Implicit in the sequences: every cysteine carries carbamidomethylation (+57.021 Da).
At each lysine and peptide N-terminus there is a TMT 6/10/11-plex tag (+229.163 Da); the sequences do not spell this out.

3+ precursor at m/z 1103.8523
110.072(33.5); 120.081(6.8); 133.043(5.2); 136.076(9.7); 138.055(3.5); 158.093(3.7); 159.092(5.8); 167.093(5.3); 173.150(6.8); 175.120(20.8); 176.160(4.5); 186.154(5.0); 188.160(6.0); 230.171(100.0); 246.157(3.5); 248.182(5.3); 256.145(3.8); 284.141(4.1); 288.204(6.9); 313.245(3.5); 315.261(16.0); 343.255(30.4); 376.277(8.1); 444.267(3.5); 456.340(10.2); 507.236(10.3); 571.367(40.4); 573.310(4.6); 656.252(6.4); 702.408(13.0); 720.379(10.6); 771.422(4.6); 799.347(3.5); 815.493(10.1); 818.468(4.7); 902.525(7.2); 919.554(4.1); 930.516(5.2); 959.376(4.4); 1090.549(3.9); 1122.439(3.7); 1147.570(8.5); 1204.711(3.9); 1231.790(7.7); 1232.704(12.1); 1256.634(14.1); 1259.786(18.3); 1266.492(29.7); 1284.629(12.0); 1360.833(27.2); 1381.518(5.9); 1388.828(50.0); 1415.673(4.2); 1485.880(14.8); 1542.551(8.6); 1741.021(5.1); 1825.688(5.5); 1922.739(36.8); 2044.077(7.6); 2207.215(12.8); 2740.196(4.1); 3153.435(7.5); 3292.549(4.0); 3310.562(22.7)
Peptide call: LLDMLSKEPPWCDGSYCYECTAR [almost certain, 99%]
Modified residues: only the fixed ones | Chemical formula: C138[13C]8H223N33[15N]2O44S4 | Monoisotopic mass: 3308.5380 Da | Bond coverage: 17 of 22 | From protein: Rabankyrin-5 (ANKFY1, Q9P2R3) | Location: 1094-1116 | Order taken from the database: P10-C12, G14-S15, Y18-E19, C20-T21
Annotated peaks:
133.043 → Imm-C(cam)
136.076 → Imm-Y
158.093 → y1-NH3
159.092 → Imm-W
175.120 → y1
230.171 → intact tag
246.157 → y2
256.145 → internal PW-CO
284.141 → internal PW
315.261 → a1
343.255 → b1
456.340 → b2
507.236 → y4
571.367 → b3
656.252 → internal PPWCD
702.408 → b4
799.347 → y6
815.493 → b5
902.525 → b6
959.376 → y7
1122.439 → y8
1231.790 → a7
1259.786 → b7
1266.492 → y10
1360.833 → a8
1381.518 → y11
1388.828 → b8
1485.880 → b9
2044.077 → b13

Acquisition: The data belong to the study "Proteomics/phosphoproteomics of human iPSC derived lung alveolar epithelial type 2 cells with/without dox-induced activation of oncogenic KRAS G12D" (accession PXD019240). The sample was obtained from Homo sapiens. The sample: strain: iPSC line with NKX2-1 GFP and SFTPC tdTomato reporters; material: iPSC-derived alveolar epithelial type 2 cells; genotype: doxycycline-inducible KRAS G12D in AAVS1; extract: whole proteome; tmt mix: doxycycline vs vehicle. Cleaved with trypsin. The mass spectrometer used for acquisition was Q Exactive HF-X. The peak lists were processed by MaxQuant, which moves fragments of known charge to their 1+ m/z.